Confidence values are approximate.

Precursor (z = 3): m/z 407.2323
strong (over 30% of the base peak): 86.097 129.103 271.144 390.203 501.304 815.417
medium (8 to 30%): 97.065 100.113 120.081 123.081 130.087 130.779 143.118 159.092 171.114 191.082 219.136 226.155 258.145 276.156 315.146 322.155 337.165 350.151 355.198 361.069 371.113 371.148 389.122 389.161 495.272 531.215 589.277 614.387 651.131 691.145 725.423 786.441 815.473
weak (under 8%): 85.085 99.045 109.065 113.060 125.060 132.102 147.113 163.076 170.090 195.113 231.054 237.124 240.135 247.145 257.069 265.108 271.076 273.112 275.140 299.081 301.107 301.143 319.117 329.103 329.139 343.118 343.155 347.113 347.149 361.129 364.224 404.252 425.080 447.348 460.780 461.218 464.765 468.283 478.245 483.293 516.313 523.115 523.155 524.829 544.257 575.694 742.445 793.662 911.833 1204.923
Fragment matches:
y1 +K: 147.113
y2 +E: 276.156
y3 +K: 404.252
y4 +P: 501.304
y5 +L: 614.387
y6 +Q: 742.445
y7++ +W: 464.765
b3 +KYW: 478.245
y1-H2O: 129.103
y1-NH3: 130.087
y2-H2O: 258.145
y4-H2O: 483.293
y6-NH3: 725.423
b2-NH3: 275.140
b3-NH3: 461.218
b4-NH3: 589.277
int. PKE: 355.198
int. LPKE: 468.283
imm L/I: 86.097
imm W: 159.092
Interpretation: KYWQLPKEK (very high)
Mods: none | Theoretical neutral mass: 1218.6761 Da | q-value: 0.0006 | From protein: Gem-associated protein 4 (GEMIN4, P57678) | Position in protein: 710-718 | Stretches of unproven order: K1-Y2

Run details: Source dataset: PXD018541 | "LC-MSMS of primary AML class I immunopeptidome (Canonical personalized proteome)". Sample species: Homo sapiens. Experimental condition: material: leukemic blasts; clinical group: acute myeloid leukemia; extract: MHC class I peptides. Digestion protocol: none (no protease). Measured on Q Exactive HF.